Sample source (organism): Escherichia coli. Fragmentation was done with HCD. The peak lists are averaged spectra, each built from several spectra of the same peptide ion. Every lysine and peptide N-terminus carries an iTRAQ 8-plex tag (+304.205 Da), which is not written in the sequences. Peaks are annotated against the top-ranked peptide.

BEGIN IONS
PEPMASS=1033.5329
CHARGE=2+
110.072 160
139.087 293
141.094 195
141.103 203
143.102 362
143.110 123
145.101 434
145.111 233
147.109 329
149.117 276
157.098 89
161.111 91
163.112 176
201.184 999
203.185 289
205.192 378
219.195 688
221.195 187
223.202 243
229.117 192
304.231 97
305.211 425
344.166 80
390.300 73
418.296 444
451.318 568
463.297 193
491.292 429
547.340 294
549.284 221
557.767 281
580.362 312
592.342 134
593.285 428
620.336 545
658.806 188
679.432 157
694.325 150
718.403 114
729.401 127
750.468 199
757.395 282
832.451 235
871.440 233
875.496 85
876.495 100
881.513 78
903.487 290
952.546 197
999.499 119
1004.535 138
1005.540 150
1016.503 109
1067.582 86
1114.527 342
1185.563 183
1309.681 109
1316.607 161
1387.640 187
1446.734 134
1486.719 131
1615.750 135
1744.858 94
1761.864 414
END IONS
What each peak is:
m/z 451.318: y1
m/z 620.336: b2
m/z 491.292: b1
m/z 593.285: b7^2
m/z 305.211: tag ion
m/z 1114.527: b6
m/z 580.362: y2
m/z 757.395: b3
m/z 557.767: b6^2
m/z 871.440: b4
m/z 750.468: y4
m/z 952.546: y6
m/z 463.297: a1
m/z 229.117: internal VE
m/z 658.806: b8^2
m/z 1387.640: b9
m/z 1185.563: b7
m/z 1316.607: b8
m/z 110.072: imm. H
m/z 679.432: y3
m/z 694.325: b9^2
m/z 1615.750: b11
m/z 592.342: a2
m/z 1446.734: y10
m/z 1486.719: b10
m/z 729.401: a3
m/z 999.499: b5
m/z 1309.681: y9
m/z 1067.582: y7
m/z 881.513: y5
Match: WEHNQDAMAVEK - 99%
Molecular formula: C76[13C]14H140N24[15N]2O27S; Monoisotopic mass: 2065.0512 Da